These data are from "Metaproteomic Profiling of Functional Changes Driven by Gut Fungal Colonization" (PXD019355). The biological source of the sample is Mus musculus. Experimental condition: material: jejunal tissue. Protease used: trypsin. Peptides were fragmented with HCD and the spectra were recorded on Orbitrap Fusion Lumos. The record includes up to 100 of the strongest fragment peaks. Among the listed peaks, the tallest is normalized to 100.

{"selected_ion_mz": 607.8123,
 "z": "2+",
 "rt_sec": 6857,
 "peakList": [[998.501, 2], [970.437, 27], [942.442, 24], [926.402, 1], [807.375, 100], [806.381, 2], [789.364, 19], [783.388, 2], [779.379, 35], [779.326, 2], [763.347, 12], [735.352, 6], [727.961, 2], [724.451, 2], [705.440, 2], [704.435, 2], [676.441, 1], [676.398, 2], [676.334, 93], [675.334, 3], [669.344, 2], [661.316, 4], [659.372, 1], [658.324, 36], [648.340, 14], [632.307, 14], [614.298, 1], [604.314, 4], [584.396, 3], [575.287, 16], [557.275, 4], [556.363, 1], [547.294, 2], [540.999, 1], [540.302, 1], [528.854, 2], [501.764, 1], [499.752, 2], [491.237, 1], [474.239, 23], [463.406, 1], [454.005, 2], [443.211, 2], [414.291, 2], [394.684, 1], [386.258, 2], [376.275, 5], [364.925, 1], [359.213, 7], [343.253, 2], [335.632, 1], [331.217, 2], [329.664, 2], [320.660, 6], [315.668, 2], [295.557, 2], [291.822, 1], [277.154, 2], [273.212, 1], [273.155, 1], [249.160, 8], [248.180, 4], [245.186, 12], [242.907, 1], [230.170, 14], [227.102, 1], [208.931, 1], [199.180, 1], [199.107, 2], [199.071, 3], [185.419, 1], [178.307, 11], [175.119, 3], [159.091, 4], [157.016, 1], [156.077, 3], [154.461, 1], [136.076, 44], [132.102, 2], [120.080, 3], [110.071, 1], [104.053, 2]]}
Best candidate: [TMT6plex]-EDTTMYLL, almost certain
Formula: C51[13C]4H88N9[15N]O18S
Calculated monoisotopic mass: 1213.6103 Da
Error: -0.2 ppm
Cleavages seen: 7 of 7
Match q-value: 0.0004
Taxon: Mus musculus
Measured neutral mass: 1213.610 Da
Marked peaks:
104.05: imm(M)
132.10: y(1)+
136.08: imm(Y)
230.17: cleaved tag
245.19: y(2)+
249.16: int(YL-CO)
277.15: int(YL)
331.22: a(1)+
359.21: b(1)+
474.24: b(2)+
547.29: a(3)+
557.28: b(3)-H2O+
575.29: b(3)+
648.34: a(4)+
658.32: b(4)-H2O+
676.33: b(4)+
779.38: a(5)+
789.36: b(5)-H2O+
807.38: b(5)+
942.44: a(6)+
970.44: b(6)+